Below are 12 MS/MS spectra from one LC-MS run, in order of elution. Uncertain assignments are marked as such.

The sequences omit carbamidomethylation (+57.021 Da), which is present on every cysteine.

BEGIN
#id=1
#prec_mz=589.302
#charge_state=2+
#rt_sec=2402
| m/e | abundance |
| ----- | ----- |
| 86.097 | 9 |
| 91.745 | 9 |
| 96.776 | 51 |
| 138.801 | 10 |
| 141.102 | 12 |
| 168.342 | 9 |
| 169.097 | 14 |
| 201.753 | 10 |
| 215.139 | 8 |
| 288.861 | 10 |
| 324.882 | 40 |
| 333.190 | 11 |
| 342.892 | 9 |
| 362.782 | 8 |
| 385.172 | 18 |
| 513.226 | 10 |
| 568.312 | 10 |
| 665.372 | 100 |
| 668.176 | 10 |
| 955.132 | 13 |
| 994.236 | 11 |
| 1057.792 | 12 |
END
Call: none found

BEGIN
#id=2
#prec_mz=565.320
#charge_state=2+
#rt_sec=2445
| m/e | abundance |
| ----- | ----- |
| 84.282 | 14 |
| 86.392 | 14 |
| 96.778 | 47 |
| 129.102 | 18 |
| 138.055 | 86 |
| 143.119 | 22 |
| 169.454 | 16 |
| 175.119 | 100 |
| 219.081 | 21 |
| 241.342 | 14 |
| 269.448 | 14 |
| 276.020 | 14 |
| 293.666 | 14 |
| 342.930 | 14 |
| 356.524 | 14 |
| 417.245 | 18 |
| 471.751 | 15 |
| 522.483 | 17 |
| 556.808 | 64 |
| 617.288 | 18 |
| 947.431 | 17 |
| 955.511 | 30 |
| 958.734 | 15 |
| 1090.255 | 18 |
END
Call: unidentified

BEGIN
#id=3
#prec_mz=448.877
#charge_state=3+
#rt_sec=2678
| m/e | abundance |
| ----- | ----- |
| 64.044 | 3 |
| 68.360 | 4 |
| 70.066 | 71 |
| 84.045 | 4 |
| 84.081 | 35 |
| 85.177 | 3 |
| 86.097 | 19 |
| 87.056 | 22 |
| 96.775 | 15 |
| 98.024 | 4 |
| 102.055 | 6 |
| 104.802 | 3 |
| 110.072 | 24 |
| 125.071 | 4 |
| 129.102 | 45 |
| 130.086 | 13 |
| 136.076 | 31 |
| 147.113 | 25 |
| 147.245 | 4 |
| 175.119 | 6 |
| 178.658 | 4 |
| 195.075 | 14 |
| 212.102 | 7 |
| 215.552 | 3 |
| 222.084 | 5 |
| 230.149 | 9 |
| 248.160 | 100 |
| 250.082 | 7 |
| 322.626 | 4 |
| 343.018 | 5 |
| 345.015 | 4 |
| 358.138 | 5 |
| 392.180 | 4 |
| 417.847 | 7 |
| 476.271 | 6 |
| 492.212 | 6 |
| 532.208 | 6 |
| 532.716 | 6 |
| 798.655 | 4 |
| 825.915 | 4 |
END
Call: NPNNEHYLDTK
Conf.: 80%
Peaks accounted for:
y2 248.160
imm. P 70.066
y1-H2O 129.102
imm. K-NH3 84.081
imm. Y 136.076
y1 147.113
imm. H 110.072
a1 87.056
imm. L/I 86.097
b2-NH3 195.075
y1-NH3 130.086
y2-H2O 230.149
b2 212.102
imm. E 102.055
y4 476.271
int(NNE) 358.138
int(YLD) 392.180
imm. E-H2O 84.045

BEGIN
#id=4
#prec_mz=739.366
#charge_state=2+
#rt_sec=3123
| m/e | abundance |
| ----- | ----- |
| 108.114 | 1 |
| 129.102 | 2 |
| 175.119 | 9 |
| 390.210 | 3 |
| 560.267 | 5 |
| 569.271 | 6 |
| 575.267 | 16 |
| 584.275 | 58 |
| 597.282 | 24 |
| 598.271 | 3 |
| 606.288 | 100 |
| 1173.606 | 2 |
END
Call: no reliable match

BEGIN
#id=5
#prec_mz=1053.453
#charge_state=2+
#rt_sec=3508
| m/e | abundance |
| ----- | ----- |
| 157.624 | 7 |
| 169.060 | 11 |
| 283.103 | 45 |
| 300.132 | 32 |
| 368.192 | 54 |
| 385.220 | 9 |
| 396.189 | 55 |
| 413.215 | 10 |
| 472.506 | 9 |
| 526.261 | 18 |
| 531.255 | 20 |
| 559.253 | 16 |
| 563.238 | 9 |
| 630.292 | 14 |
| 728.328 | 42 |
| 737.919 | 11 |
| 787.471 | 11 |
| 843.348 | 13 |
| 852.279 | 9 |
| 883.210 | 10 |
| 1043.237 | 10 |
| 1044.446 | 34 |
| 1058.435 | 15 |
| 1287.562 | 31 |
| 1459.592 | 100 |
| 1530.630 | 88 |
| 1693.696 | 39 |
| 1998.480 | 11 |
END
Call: none found

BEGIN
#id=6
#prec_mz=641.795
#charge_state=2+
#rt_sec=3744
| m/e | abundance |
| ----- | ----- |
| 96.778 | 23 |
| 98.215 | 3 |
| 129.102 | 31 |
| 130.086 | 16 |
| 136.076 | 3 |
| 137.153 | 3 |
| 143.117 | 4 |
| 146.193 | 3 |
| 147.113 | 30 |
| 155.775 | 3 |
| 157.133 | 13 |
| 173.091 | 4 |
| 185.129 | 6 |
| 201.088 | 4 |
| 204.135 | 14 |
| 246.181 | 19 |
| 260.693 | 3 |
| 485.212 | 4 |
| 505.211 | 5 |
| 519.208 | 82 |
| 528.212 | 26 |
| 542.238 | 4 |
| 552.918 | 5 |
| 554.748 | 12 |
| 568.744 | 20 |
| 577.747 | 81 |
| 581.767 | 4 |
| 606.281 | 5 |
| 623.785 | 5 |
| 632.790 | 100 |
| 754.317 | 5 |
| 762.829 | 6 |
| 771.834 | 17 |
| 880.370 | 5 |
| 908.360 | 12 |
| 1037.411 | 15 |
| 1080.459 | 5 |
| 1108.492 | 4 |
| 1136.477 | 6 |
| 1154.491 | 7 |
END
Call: no peptide assigned

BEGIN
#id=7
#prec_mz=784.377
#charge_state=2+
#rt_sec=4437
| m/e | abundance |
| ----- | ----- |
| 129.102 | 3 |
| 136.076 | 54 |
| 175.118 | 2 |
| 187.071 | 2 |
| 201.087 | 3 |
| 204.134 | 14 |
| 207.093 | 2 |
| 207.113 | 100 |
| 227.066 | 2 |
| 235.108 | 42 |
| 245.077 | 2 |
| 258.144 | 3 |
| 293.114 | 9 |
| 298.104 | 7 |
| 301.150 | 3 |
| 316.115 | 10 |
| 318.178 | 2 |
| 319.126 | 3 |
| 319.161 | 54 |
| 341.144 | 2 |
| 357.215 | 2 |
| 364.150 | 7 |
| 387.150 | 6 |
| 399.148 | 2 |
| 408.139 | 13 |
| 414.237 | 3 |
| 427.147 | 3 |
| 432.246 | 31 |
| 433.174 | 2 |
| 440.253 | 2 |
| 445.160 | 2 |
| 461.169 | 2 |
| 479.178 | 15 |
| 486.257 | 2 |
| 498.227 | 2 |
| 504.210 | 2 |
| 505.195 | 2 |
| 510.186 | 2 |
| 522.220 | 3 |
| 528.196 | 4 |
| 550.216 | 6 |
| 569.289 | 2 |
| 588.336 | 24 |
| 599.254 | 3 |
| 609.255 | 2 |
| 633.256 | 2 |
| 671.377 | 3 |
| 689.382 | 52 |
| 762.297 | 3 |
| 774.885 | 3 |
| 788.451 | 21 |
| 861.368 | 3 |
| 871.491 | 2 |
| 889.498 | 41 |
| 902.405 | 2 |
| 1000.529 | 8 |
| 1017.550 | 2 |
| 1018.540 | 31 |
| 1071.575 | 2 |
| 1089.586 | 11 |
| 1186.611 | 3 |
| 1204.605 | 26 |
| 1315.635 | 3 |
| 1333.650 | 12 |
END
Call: not identified

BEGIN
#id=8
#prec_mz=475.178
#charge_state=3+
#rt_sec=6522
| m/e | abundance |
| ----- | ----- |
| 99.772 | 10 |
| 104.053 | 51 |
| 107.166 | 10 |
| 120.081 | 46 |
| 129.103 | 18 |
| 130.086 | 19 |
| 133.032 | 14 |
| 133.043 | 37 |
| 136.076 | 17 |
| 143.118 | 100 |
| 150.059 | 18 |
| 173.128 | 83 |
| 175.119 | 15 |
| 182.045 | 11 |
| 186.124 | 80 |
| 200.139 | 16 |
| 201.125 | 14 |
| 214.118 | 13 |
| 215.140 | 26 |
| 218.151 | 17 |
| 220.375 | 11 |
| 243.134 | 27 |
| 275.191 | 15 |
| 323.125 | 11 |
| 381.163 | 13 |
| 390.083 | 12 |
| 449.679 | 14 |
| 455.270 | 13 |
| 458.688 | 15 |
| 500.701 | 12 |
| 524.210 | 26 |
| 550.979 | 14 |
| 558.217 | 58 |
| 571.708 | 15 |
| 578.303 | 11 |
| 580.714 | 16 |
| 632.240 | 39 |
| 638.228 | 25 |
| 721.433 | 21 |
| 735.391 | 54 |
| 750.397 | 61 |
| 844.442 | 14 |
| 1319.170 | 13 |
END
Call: no peptide assigned

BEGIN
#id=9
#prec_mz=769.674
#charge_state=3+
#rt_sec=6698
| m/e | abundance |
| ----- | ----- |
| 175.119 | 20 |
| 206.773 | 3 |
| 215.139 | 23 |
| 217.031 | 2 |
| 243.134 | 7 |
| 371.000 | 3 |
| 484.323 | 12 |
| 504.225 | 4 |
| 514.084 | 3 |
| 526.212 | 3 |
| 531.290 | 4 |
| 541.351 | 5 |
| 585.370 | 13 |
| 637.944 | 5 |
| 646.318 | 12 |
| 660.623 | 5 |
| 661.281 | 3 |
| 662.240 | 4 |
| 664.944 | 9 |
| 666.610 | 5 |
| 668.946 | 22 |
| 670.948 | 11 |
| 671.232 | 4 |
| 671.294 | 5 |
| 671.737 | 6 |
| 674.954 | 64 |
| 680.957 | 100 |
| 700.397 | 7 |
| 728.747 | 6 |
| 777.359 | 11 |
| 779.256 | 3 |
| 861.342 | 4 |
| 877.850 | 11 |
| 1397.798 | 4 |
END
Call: unidentified

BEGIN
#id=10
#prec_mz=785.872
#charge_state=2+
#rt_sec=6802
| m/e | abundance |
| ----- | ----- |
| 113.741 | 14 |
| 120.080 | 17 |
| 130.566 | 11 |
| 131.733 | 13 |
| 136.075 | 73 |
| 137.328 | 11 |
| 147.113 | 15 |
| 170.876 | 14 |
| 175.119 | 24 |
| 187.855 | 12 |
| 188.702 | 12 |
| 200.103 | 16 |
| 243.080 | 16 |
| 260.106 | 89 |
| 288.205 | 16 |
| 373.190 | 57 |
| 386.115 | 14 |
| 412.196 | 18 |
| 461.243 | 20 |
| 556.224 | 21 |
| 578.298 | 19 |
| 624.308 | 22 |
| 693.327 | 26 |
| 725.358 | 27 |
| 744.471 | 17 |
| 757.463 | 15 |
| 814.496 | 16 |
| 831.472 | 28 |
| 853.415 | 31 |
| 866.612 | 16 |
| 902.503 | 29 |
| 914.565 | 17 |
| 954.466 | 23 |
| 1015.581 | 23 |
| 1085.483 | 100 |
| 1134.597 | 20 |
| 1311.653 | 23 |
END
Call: MQLIGGTWYGGEMK
Conf.: 75%
Peaks accounted for:
b2 260.106
imm. Y 136.075
b3 373.190
b2-NH3 243.080
y1 147.113

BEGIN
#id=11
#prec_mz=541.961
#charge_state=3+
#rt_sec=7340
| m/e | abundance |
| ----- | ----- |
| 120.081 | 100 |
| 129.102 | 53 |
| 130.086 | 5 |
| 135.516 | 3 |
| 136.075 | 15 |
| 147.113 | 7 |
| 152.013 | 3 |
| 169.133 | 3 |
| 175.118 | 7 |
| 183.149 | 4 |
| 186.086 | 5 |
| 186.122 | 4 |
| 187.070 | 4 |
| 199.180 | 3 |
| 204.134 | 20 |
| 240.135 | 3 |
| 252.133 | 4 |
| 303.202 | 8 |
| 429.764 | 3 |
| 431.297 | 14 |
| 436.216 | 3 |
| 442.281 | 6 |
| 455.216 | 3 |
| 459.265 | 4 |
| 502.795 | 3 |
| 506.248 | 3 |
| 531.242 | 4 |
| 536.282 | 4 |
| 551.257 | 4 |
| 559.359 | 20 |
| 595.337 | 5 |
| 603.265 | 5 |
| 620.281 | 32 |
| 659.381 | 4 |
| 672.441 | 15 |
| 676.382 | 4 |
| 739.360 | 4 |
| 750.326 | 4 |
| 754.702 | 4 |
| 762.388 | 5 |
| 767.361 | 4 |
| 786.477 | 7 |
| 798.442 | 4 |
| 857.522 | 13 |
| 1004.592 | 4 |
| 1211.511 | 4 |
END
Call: no confident match

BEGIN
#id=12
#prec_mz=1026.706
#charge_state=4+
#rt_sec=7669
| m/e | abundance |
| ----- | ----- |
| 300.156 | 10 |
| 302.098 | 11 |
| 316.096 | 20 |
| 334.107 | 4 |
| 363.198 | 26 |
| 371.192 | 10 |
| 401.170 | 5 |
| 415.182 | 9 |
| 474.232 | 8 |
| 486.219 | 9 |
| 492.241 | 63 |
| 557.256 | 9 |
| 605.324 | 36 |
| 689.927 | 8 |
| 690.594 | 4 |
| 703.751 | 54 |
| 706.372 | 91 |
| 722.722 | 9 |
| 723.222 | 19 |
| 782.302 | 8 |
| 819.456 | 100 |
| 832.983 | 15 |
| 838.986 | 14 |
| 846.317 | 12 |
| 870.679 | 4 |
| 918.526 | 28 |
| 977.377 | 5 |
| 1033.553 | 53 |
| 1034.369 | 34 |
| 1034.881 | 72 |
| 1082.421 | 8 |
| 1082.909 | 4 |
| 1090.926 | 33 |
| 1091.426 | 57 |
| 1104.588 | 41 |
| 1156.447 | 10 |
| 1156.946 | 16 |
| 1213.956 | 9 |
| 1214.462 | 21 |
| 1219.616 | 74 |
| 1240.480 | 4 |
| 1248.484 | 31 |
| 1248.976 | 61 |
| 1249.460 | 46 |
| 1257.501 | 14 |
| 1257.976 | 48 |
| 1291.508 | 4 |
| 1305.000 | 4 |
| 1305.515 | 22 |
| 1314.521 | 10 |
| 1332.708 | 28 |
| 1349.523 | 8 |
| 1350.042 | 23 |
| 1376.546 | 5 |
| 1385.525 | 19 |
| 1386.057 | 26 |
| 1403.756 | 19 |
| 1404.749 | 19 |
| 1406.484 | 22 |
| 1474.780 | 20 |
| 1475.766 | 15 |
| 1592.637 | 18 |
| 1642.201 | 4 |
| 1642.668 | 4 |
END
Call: no peptide assigned
Seems to contain ions of: DDTQIHTHMCYCEFNDIMDSIAALDADVITIETSR, charge 4, m/z 1025.95; its peaks: y3 363.198, y4 492.241, y5 605.324, y6 706.372, y7 819.456, y8 918.526, y9 1033.553, y10 1104.588, y11 1219.616, y12 1332.708, y14 1474.780

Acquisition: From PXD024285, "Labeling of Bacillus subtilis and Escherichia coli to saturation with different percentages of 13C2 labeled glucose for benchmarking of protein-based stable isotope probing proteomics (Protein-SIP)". Species listed for the study: Escherichia coli and Bacillus subtilis subsp. subtilis 6051-HGW. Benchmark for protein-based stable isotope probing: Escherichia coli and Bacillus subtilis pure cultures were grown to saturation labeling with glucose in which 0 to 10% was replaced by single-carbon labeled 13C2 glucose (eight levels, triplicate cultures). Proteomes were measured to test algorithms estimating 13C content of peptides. Sample details: strain: K12; material: cells; medium: M9 minimal medium with glucose; treatment: glucose-2-13C labeling; dose: 0% 13C2 glucose (natural abundance). The protease used was trypsin. The instrument in this experiment was Q Exactive Plus; ions were fragmented by HCD.